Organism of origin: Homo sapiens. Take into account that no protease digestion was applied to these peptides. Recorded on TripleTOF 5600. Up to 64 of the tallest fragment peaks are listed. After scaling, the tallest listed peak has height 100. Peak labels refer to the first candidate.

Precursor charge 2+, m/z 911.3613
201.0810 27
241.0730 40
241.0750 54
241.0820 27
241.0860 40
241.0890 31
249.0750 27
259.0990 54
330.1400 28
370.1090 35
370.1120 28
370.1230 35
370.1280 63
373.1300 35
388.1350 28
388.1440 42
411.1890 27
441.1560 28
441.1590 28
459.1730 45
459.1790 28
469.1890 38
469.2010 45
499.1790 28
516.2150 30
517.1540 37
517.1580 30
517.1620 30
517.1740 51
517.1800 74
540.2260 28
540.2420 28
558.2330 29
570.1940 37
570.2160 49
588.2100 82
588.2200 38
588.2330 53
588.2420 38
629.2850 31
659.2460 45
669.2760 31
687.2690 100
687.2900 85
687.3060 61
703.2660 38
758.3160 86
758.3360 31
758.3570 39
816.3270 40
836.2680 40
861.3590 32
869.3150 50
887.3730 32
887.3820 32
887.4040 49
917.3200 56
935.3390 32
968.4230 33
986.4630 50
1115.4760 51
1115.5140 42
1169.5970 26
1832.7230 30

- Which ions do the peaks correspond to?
  758.32: b7+
687.29: b6+
588.21: b5+
517.18: EEEE internal
917.32: y8-H2O+
1115.48: b10+
986.46: b9+
459.17: b4+
836.27: y7+
570.19: b5-H2O+
370.12: EEE-H2O internal
968.42: b9-H2O+
935.34: y8+
887.37: b8+
669.28: b6-H2O+
388.14: EEE internal
441.16: b4-H2O+
330.14: b3+
249.08: y2+
201.08: b2+

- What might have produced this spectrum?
  AEEEEVAEVEEEEADD
Match confidence: very high